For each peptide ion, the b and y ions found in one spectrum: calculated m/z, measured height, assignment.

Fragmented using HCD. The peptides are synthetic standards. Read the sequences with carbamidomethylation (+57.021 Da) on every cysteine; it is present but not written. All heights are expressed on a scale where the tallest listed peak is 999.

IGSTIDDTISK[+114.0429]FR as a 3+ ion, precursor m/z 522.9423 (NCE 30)
171.113	190	b2
175.119	130	y1
258.145	80	b3
322.187	180	y2
326.182	60	y4 2+
359.193	50	b4
382.724	30	y5 2+
472.277	30	b5
564.325	180	y3
604.817	60	y9 2+
651.357	999	y4
698.857	40	y11 2+
702.330	40	b7
727.368	100	y12 2+
764.441	210	y5
803.378	70	b8
865.489	110	y6
980.516	110	y7
1095.543	280	y8
1208.627	40	y9

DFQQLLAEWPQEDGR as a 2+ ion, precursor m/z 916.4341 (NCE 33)
175.119	40	y1
232.140	450	y2
263.103	160	b2
347.167	130	y3
391.161	250	b3
476.210	50	y4
519.220	330	b4
544.244	10	y9 2+
632.304	320	b5
701.321	999	y6
745.388	90	b6
816.425	50	b7
887.401	799	y7
945.468	40	b8
1016.443	450	y8
1087.480	859	y9
1131.547	20	b9
1200.564	669	y10
1313.648	230	y11
1441.707	70	y12

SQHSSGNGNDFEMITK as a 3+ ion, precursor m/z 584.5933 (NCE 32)
147.113	380	y1
216.098	120	b2
248.160	999	y2
349.646	50	b7 2+
353.157	200	b3
361.245	410	y3
378.157	100	b8 2+
384.702	50	y6 2+
440.189	140	b4
492.285	749	y4
492.692	130	b10 2+
527.221	50	b5
566.226	100	b11 2+
584.242	180	b6
621.328	999	y5
698.285	160	b7
755.307	260	b8
768.396	669	y6
869.350	70	b9
883.423	490	y7
984.377	120	b10
997.466	120	y8
1054.487	100	y9

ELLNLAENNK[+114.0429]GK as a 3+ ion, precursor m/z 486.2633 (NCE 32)
147.113	130	y1
204.134	460	y2
243.134	300	b2
356.218	60	b3
402.204	50	y6 2+
437.723	130	y7 2+
446.272	480	y3
470.261	220	b4
494.265	160	y8 2+
551.286	90	y9 2+
560.315	420	y4
583.345	170	b5
674.358	839	y5
803.401	989	y6
874.438	999	y7
987.522	180	y8

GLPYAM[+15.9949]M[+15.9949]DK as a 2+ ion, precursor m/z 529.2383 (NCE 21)
171.113	30	b2
444.186	999	y7 2+
627.248	20	y5
790.311	20	y6
887.364	90	y7

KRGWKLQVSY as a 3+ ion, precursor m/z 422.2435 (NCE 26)
182.081	839	y1
269.113	350	y2
328.703	30	b5 2+
385.245	40	b6 2+
449.275	150	b7 2+
498.809	539	b8 2+
542.325	999	b9 2+
656.399	30	b5
769.483	20	b6
897.542	20	b7

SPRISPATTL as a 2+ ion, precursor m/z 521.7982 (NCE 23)
132.102	122	y1
185.092	22	b2
233.150	777	y2
319.685	11	b6 2+
334.197	111	y3
341.193	22	b3
355.203	44	b7 2+
405.727	200	b8 2+
454.277	33	b4
456.251	266	b9 2+
502.287	122	y5
541.309	178	b5
589.319	22	y6
709.399	422	b7
810.447	999	b8
911.495	255	b9

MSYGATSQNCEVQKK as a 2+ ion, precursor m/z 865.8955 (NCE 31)
147.113	250	y1
219.080	380	b2
275.208	480	y2
382.143	90	b3
403.266	470	y3
439.165	210	b4
502.335	350	y4
510.202	140	b5
517.258	30	y8 2+
560.774	150	y9 2+
611.298	300	y10 2+
631.377	150	y5
646.817	220	y11 2+
675.328	669	y12 2+
698.281	40	b7
756.859	819	y13 2+
791.408	330	y6
800.375	480	y14 2+
826.340	50	b8
905.451	509	y7
940.383	60	b9
1033.510	310	y8
1120.542	999	y9
1221.589	979	y10
1229.456	30	b11
1292.626	270	y11
1328.525	40	b12
1349.648	559	y12
1456.583	30	b13
1512.711	130	y13
1599.743	60	y14

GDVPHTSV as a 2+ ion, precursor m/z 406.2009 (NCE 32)
118.086	140	y1
173.056	310	b2
205.118	40	y2
270.642	20	y5 2+
272.124	40	b3
306.166	40	y3
320.177	30	y6 2+
443.225	420	y4
506.236	10	b5
540.278	999	y5
639.346	140	y6
694.315	20	b7

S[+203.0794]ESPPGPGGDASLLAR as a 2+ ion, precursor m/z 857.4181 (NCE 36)
175.119	30	y1
246.156	10	y2
359.240	10	y3
478.762	80	y10 2+
507.272	40	y11 2+
555.799	220	y12 2+
559.356	10	y5
604.325	999	y13 2+
630.393	160	y6
647.841	20	y14 2+
745.420	20	y7
802.442	20	y8
859.463	30	y9
956.516	130	y10
1013.537	110	y11
1110.590	280	y12
1207.643	60	y13
1294.675	50	y14

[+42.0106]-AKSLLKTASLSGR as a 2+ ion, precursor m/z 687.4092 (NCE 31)
175.119	90	y1
232.140	30	y2
242.150	100	b2
319.172	60	y3
329.182	220	b3
410.238	50	y8 2+
432.257	30	y4
442.266	190	b4
466.780	30	y9 2+
519.289	160	y5
523.322	40	y10 2+
555.350	120	b5
566.838	250	y11 2+
590.326	290	y6
630.885	240	y12 2+
683.445	90	b6
691.373	979	y7
784.493	30	b7
819.468	999	y8
855.530	30	b8
932.552	779	y9
1045.636	290	y10
1055.646	10	b10
1132.668	430	y11

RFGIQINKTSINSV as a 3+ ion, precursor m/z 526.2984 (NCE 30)
118.086	440	y1
205.118	799	y2
237.645	20	b4 2+
301.674	180	b5 2+
304.177	40	b2
319.161	70	y3
358.216	20	b6 2+
361.198	280	b3
474.282	899	b4
479.285	20	b8 2+
529.809	140	b9 2+
573.325	280	b10 2+
602.341	999	b5
620.325	20	y6
629.867	250	b11 2+
686.888	390	b12 2+
715.425	400	b6
730.404	150	b13 2+
748.420	60	y7
829.468	270	b7
862.463	160	y8
957.563	60	b8
975.547	70	y9
1058.611	20	b9

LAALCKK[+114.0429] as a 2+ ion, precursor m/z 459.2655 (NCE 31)
185.128	789	b2
256.166	300	b3
261.156	240	y1
389.251	230	y2
549.281	559	y3
662.365	330	y4
733.403	999	y5
804.440	679	y6